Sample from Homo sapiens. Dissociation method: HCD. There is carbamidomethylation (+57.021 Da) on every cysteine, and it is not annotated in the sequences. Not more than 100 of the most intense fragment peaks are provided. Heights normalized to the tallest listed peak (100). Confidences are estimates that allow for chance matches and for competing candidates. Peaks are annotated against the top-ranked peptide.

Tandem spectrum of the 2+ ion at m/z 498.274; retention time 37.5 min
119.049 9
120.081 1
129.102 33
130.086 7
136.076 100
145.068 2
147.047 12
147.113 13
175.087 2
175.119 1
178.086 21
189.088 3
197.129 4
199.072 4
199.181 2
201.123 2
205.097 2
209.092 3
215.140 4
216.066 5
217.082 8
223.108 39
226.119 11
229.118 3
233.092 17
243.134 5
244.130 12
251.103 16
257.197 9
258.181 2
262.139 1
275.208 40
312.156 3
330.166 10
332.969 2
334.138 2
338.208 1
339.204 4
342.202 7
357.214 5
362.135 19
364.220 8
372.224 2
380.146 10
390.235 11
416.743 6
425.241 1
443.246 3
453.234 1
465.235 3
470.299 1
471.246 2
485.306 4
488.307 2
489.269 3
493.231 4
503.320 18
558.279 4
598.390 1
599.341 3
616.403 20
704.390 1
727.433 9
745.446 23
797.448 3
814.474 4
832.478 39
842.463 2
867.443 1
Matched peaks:
y_1	147.11
y_2	275.21
y_3	390.24
y_4	503.32
y_5	616.40
y_6	745.45
y_7	832.48
y_7++	416.74
b_2	251.10
b_3	380.15
b_4	493.23
y_1-H2O	129.10
y_1-NH3	130.09
y_2-H2O	257.20
y_2-NH3	258.18
y_3-H2O	372.22
y_4-H2O	485.31
y_5-H2O	598.39
y_6-H2O	727.43
y_6-H2O++	364.22
y_7-H2O	814.47
b_2-H2O	233.09
b_3-H2O	362.14
a_2	223.11
a_4	465.24
parent-H2O++	489.27
internal SE-CO	189.09
internal SE-H2O	199.07
internal LD-CO	201.12
internal EI-CO	215.14
internal SE	217.08
internal LD	229.12
internal EI	243.13
internal DK	244.13
internal SEI-H2O	312.16
internal SEI	330.17
internal ILD	342.20
internal LDK	357.21
internal ILDK	470.30
internal EILD	471.25
Y immonium	136.08
Top candidate: YSEILDKK (99%)
Elemental formula: C45H74N10O15; Calculated mass: 994.5335 Da; Intensity explained: 83%; Bonds covered: 7 of 7; From protein: Large ribosomal subunit protein bL28m (MRPL28, Q13084); Position in protein: 115-122